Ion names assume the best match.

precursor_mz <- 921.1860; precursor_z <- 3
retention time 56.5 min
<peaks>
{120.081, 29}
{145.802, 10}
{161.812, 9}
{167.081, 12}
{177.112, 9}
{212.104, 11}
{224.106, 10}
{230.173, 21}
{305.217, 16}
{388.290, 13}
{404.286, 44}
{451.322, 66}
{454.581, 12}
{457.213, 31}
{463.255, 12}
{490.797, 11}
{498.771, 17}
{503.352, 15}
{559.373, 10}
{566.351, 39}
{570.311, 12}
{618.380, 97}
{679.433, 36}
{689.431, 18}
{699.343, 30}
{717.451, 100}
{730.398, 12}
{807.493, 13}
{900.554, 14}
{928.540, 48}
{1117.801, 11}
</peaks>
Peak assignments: 451.322 y1 +K(tmtpro), 566.351 y2 +D, 679.433 y3 +L, 807.493 y4 +Q, 404.286 b1 +(tmtpro)-V, 503.352 b2 +V, 618.380 b3 +D, 717.451 b4 +V, 928.540 b6 +PN, 900.554 a6, 212.104 int(PN), 457.213 int(PPFD), 699.343 int(PPFDLE), 120.081 immonium F, 305.217 whole tag
Likeliest peptide: (tmtpro)-VVDVPNPPFDLELTNQLDK(tmtpro) (near certain, 99%)
Monoisotopic mass: 2760.5195 Da
Error: +6.0 ppm
Matched intensity: 75%
Bonds covered: 9 of 18
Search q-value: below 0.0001
Residues the ladder does not order: P5-N6, P7-N15

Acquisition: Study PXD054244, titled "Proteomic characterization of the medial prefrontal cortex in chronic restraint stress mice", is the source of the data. Sample source (organism): Mus musculus. The sample: material: medial prefrontal cortex. Peptides were produced with trypsin as the protease. Measured on Orbitrap Fusion Lumos.